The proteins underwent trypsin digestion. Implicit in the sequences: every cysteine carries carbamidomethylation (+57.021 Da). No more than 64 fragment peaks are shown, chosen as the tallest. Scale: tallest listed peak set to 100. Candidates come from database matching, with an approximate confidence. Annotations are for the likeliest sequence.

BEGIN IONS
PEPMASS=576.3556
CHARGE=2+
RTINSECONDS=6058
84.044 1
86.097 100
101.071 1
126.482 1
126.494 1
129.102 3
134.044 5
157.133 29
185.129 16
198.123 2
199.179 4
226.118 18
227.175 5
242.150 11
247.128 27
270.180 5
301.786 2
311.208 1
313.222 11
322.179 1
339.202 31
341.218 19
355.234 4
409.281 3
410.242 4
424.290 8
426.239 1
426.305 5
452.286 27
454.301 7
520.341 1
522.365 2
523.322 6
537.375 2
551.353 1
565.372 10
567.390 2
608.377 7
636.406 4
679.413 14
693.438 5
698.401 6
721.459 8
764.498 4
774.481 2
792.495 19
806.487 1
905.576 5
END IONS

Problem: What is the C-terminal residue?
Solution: Aspartate, written D.

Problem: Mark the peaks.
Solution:
imm(Q-NH3): 84.044
imm(L/I): 86.097
imm(Q): 101.071
y1: 134.044
a2: 157.133
b2: 185.129
PQ-CO internal: 198.123
LI-CO internal: 199.179
PQ internal: 226.118
LI internal: 227.175
b3: 242.150
y2: 247.128
IGV internal: 270.180
a4: 313.222
LPQ internal: 339.202
b4: 341.218
QLI internal: 355.234
a5: 426.305
LPQL internal: 452.286
b5: 454.301
b6: 551.353
PQLII internal: 565.372
b7: 679.413
y6: 698.401
a8: 764.498
b8-H2O: 774.481
b8: 792.495
b9: 905.576

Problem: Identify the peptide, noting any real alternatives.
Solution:
1) AIGVLPQLIID (almost certain, 99%)

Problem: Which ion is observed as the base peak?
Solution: m/z 86.097 is due to imm(L/I), that is, the immonium ion of leucine or isoleucine.

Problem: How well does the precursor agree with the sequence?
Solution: The m/z should be 576.3554 in theory, so the error is +0.4 ppm.